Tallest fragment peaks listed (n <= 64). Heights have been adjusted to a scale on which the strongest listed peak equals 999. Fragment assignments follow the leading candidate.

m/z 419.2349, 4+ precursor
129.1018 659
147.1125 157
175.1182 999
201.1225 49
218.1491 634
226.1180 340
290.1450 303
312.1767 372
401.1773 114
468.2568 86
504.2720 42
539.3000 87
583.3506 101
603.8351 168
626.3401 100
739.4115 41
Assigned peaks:
* 175.1182 = y1
* 201.1225 = int(LS)
* 226.1180 = b2-NH3
* 312.1767 = y2
* 468.2568 = b4
* 539.3000 = y4
* 603.8351 = y10++
* 626.3401 = y5
* 739.4115 = y6
Match: KNPQPNKQLSNIHR
Assignment confidence: fairly high, 90%
Elemental formula: C71H120N26O21
Backbone bonds with an ion: 6 of 13
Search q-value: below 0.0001
Observed mass: 1672.910 Da

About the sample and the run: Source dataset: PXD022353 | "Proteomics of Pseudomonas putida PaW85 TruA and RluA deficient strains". The sample comes from Pseudomonas putida KT2440. Experimental condition: strain: PaW85 (KT2440 isogenic); material: whole cells; genotype: wild type; medium: M9 glucose + casamino acids; time: mid-log phase. Protein cleavage by trypsin. The data come from LTQ Orbitrap XL.